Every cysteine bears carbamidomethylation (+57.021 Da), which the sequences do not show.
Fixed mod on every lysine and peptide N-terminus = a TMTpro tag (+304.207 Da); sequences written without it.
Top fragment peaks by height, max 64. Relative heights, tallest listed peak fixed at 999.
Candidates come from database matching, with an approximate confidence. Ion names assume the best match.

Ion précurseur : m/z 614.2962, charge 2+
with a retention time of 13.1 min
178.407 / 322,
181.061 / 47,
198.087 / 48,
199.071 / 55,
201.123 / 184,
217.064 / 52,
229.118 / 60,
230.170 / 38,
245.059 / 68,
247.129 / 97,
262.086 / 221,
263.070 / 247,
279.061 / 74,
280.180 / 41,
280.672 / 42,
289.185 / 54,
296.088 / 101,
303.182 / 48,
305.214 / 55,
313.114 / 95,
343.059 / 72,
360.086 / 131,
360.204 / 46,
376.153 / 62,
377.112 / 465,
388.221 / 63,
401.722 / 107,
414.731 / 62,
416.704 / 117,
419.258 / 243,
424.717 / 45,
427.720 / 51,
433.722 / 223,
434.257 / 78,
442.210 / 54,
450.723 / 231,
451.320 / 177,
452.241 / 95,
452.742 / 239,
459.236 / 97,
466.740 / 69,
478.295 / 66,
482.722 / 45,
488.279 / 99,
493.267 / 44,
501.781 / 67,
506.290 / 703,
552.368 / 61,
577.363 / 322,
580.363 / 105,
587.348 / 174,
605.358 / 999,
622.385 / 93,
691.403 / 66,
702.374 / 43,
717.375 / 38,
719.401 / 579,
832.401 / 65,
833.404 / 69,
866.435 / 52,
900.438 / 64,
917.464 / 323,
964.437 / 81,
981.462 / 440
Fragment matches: 247.13 y2 +LD, 419.26 b1 +N, 506.29 b2 +S, 605.36 b3 +V, 719.40 b4 +N, 866.44 b5 +M(ox), 981.46 b6 +D, 229.12 y2-H2O, 488.28 b2-H2O, 587.35 b3-H2O, 702.37 b4-NH3, 917.46 b6-CH4SO, 964.44 b6-NH3, 478.30 a2, 577.36 a3, 691.40 a4, 262.09 NM(ox) internal, 263.07 M(ox)D internal, 376.15 M(ox)DL internal, 377.11 NM(ox)D internal, 305.21 tag ion
Possible peptides:
1) NSVNM(ox)DLD [99%]
Formula: C43[13C]7H83N11[15N]2O20S
Precursor mass error: +0.4 ppm
Bonds covered: 6 of 7
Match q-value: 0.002
Protein match: Heat shock protein 105 kDa (HSPH1, Q92598)
Location: 851-858
Protein's organism: Homo sapiens

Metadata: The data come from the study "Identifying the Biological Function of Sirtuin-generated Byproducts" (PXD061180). Organism(s): Homo sapiens. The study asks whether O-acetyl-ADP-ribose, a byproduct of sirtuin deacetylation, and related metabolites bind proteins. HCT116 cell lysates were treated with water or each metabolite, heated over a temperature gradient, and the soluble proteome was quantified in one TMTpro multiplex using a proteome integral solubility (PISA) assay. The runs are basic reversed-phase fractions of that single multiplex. Recorded for this sample: strain: HCT116; material: cell lysate; extract: soluble fraction after 48-58 °C heat gradient; multiplexed treatments: water control, O-acetyl-ADP-ribose, ADP-ribose, nicotinamide, NAD, AMP (1 mM each). Digestion: trypsin. The spectra come from Orbitrap Fusion Lumos, and fragmentation was by HCD.